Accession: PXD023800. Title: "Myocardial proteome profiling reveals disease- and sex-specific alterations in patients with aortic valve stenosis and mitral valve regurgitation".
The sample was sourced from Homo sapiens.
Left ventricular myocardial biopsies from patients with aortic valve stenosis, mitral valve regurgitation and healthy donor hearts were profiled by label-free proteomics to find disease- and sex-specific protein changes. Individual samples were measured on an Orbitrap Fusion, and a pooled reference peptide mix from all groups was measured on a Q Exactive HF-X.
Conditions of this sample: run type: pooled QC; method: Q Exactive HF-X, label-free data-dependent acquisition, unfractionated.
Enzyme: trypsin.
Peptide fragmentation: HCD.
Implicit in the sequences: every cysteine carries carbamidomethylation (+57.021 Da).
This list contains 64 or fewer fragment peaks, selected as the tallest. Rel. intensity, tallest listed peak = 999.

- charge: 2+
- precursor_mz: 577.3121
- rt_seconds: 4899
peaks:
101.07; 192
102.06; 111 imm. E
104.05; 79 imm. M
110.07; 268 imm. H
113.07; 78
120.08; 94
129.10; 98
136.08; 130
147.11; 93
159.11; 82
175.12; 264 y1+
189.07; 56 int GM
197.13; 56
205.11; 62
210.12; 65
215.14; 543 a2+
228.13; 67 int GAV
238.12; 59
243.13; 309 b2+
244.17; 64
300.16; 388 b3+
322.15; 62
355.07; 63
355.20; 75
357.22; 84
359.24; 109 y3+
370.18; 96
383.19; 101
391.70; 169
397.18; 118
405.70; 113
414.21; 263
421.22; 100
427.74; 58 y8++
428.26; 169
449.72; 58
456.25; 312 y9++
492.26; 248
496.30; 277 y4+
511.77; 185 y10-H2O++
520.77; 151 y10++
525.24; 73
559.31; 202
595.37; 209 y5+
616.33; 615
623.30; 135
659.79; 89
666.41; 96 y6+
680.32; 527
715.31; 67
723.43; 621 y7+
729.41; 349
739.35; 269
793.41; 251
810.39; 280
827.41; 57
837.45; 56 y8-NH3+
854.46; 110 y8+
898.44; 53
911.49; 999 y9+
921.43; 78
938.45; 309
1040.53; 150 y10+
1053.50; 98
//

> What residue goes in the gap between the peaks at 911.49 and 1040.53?
The two peaks differ by 129.04; this matches glutamate (E), residue mass 129.04.

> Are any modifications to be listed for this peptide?
Modifications to report: none.

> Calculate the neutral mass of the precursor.
Taking the proton mass 1.00728 off the m/z and then multiplying by 2 gives 1152.610 Da.

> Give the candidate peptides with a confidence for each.
LEGMGAVHALR (99%)

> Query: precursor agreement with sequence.
The theoretical value, m/z 577.3110, yields a relative error of +2.0 ppm.

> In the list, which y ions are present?
y1, y3, y4, y5, y6, y7, y8, y9 and y10.

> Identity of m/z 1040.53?
m/z 1040.53 is labelled y10+, which refers to the last 10 residues (EGMGAVHALR), charge 1+.

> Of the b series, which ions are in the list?
b2 and b3.